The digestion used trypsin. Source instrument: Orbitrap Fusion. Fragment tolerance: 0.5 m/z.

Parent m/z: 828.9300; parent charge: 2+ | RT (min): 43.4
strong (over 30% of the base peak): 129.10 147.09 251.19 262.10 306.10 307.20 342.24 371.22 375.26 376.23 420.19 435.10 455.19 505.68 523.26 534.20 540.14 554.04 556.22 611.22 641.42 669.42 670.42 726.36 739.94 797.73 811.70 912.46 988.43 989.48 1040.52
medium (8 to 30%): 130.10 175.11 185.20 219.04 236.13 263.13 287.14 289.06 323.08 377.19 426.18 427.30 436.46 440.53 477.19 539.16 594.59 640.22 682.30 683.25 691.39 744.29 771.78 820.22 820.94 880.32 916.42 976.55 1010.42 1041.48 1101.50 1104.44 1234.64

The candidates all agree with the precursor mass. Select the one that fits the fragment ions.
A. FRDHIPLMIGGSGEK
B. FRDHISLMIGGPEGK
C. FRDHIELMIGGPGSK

Candidate A, FRDHIPLMIGGSGEK. Counting the matched b and y ions gives 12 for A, 6 for B and 5 for C.

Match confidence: 0.99
Annotated peaks:
147.09	y(1)
420.19	y(4)
477.19	y(5)
534.20	y(6)
988.43	y(10)
1101.50	y(11)
556.22	b(4)
669.42	b(5)
1010.42	b(8)
691.39	b(13)++
129.10	y(1)-H2O
287.14	b(2)-NH3
539.16	b(4)-NH3
820.22	precursor-H2O++
670.42	b(5) iso1